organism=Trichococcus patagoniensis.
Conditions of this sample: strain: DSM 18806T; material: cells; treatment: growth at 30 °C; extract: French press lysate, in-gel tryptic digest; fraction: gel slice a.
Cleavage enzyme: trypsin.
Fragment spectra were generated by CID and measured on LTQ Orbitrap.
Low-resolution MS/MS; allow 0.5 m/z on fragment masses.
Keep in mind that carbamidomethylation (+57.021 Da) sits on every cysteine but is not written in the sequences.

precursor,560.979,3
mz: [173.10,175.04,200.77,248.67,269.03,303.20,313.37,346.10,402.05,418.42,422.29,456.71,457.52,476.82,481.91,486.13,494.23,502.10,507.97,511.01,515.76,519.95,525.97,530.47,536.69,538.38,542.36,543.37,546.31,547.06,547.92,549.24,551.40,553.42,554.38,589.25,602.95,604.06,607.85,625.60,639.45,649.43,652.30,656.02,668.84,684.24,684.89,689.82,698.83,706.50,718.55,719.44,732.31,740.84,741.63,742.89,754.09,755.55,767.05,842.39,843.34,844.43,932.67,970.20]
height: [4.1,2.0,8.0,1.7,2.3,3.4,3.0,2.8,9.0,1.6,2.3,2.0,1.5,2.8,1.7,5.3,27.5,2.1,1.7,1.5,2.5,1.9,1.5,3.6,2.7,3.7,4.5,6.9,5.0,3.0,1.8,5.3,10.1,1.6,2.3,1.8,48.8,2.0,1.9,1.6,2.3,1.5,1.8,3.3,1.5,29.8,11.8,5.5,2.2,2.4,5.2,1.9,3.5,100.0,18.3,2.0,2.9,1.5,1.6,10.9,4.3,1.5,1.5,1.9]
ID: TVIYPHKPANQEKR
Confidence in the match: confident
PTMs: none
Intensity explained: 58%
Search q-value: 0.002
Protein: S1 motif domain-containing protein (C8U37_10567, A0A2T5IMY0)
Order not fixed by the main ion series: T1-V2, H6-K7, P8-E12
Fragment annotation: 173.10 -> a(2), 303.20 -> y(2), 494.23 -> y(12)+++, 542.36 -> y(4)-H2O, 554.38 -> y(9)++, 602.95 -> y(10)++, 684.24 -> y(11)++, 689.82 -> b(12)++, 740.84 -> y(12)++, 754.09 -> b(13)++, 842.39 -> y(7), 843.34 -> y(7) isotope